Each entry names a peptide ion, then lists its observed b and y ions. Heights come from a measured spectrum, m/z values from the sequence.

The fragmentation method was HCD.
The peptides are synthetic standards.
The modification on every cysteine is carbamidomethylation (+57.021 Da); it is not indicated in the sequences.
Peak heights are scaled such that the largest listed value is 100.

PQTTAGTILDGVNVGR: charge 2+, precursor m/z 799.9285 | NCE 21
175.119 | 16 = y(1)
226.119 | 100 = b(2)
232.140 | 20 = y(2)
327.166 | 39 = b(3)
428.214 | 15 = b(4)
445.252 | 21 = y(4)
499.251 | 49 = b(5)
601.342 | 64 = y(6)
657.320 | 29 = b(7)
716.369 | 38 = y(7)
770.404 | 25 = b(8)
829.453 | 71 = y(8)
942.537 | 29 = y(9)
998.515 | 59 = b(10)
1100.606 | 86 = y(11)
1171.643 | 37 = y(12)
1272.691 | 30 = y(13)
1373.738 | 74 = y(14)

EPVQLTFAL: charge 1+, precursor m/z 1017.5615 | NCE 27
203.139 | 2 = y(2)
227.103 | 2 = b(2)
326.171 | 9 = b(3)
350.207 | 5 = y(3)
451.255 | 8 = y(4)
454.230 | 57 = b(4)
564.339 | 10 = y(5)
567.314 | 100 = b(5)
668.361 | 84 = b(6)
692.398 | 30 = y(6)
791.466 | 2 = y(7)
815.430 | 72 = b(7)
886.467 | 97 = b(8)
888.519 | 4 = y(8)

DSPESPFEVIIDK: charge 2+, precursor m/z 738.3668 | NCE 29
147.113 | 7 = y(1)
203.066 | 6 = b(2)
262.140 | 15 = y(2)
300.119 | 2 = b(3)
375.224 | 14 = y(3)
429.162 | 7 = b(4)
480.774 | 5 = y(8)++
488.308 | 13 = y(4)
516.194 | 9 = b(5)
524.290 | 7 = y(9)++
587.376 | 7 = y(5)
637.337 | 100 = y(11)++
680.853 | 2 = y(12)++
716.419 | 6 = y(6)
863.487 | 5 = y(7)
889.357 | 1 = b(8)
960.540 | 74 = y(8)
988.426 | 2 = b(9)
1047.572 | 47 = y(9)
1101.510 | 1 = b(10)
1176.615 | 12 = y(10)
1273.667 | 9 = y(11)